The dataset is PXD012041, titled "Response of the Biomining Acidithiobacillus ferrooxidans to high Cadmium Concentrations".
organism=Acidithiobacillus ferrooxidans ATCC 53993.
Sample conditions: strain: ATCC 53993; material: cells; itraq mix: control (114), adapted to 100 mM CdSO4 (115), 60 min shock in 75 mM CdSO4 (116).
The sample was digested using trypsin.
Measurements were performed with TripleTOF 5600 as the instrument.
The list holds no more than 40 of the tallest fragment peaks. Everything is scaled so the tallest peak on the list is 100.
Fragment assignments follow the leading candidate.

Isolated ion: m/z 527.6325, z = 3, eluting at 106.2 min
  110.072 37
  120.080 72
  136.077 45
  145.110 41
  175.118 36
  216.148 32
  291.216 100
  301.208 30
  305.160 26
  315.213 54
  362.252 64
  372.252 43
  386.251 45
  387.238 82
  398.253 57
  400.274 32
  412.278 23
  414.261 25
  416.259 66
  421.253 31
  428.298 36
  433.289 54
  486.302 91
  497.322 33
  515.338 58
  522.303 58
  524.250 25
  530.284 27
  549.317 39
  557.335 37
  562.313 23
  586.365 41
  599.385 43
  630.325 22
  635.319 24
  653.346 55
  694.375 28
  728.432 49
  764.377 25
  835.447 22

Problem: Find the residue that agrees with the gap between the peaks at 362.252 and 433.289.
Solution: Peak-to-peak difference 71.037; matches alanine (A), residue mass 71.037.

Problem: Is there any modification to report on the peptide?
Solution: Yes. What should be reported: an iTRAQ 4-plex tag on the N-terminus and an iTRAQ 4-plex tag on K12.

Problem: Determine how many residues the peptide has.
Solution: 12 residues in total.

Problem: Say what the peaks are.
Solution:
291.216  y1 +K[iTRAQ4plex]
362.252  y2 +A
433.289  y3 +A
387.238  b2 +[iTRAQ4plex]-LE
486.302  b3 +V
599.385  b4 +L
728.432  b5 +E
416.259  y3-NH3
835.447  y7-H2O
653.346  y11-H2O^2+
120.080  immonium F
145.110  intact tag

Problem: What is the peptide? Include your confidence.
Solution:
1. [iTRAQ4plex]-LEVLEFGSEAAK[iTRAQ4plex] - confident, 99%